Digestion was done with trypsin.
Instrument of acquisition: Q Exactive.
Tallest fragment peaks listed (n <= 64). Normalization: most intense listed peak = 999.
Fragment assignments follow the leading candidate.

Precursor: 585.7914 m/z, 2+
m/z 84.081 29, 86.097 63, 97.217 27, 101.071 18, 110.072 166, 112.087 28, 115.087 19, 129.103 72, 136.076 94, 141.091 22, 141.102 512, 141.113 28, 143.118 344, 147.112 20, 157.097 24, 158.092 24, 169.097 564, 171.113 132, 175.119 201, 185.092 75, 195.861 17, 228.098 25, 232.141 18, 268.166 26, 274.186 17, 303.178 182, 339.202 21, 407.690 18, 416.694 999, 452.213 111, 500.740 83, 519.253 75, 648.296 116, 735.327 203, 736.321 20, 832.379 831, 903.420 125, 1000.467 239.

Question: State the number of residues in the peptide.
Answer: Peptide length = 12 residues.

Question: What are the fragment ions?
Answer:
112.087 → imm. R-NH3
141.102 → internal PA-CO
143.118 → a2
157.097 → internal PS-CO
158.092 → y1-NH3
169.097 → internal PA
171.113 → b2
175.119 → y1
185.092 → internal PS
268.166 → b3
303.178 → y3
339.202 → b4
407.690 → y8-H2O 2+
416.694 → y8 2+
452.213 → y9 2+
500.740 → y10 2+
519.253 → y5
648.296 → y6
735.327 → y7
832.379 → y8
903.420 → y9
1000.467 → y10

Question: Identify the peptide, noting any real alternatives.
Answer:
- AVPAPSETDGAR (99%)